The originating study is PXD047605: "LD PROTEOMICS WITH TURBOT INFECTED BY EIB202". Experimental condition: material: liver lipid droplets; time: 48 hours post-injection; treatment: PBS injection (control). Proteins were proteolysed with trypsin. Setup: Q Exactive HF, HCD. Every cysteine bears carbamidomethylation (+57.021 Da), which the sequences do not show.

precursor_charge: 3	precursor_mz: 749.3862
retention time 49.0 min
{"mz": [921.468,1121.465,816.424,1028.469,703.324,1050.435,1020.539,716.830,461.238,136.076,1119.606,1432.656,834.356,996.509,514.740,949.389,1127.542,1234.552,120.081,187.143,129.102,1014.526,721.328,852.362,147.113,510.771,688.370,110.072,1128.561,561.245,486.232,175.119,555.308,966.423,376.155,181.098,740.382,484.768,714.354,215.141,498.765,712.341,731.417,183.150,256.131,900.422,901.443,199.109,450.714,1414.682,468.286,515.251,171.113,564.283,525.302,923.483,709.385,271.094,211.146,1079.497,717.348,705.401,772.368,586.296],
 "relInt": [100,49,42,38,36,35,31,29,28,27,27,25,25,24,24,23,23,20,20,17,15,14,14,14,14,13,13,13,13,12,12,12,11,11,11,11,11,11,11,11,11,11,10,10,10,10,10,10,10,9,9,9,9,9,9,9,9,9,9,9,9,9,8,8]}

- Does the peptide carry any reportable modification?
  Yes, it is modified: oxidation on M1.

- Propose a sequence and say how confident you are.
  M[Oxidation]VEPIQGEAGVVVPDQGYLTK (99%)

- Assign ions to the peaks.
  {"y1-H2O": 129.102, "imm(Y)": 136.076, "y1": 147.113, "b3": 376.155, "y8++": 461.238, "y9++": 510.771, "b5": 586.296, "y6": 709.385, "b6": 714.354, "b8": 900.422, "y8": 921.468, "y9": 1020.539, "b10": 1028.469, "y10": 1119.606, "b11": 1127.542}

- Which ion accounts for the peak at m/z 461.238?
  The ion y8++ gives the peak at m/z 461.238; it corresponds to the last 8 residues (PDQGYLTK), charge 2+.

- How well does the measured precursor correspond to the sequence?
  Since the calculated m/z is 749.3840, the error works out to +3.0 ppm.